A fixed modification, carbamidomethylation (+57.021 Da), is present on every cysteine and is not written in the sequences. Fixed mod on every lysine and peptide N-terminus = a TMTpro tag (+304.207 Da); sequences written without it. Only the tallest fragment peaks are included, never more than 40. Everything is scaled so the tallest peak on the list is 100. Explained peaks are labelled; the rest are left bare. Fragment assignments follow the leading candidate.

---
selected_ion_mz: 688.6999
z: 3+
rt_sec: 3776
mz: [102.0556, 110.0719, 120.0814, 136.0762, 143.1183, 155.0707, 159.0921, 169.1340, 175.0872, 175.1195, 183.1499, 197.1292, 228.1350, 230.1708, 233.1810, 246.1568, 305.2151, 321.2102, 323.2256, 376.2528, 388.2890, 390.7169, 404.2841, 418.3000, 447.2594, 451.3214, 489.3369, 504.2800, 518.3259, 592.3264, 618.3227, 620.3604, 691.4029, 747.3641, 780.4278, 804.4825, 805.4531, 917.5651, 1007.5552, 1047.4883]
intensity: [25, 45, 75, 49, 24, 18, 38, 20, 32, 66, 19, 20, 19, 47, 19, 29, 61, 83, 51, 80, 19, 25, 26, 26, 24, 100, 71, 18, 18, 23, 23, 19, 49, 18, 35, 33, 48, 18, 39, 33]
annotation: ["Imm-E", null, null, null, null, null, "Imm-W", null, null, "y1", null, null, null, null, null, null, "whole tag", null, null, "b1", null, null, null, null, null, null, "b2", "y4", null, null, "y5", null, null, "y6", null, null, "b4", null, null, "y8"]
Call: AIW[Oxidation]NVINWENVTER
Confidence: 75%
Could also be: anything else (prob. 25%)

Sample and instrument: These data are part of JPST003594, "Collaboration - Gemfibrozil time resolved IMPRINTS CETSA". Species: Homo sapiens. Conditions of this sample: strain: PC3; fraction: 18. The protease used was trypsin. The spectra come from Q Exactive, and fragmentation was by HCD.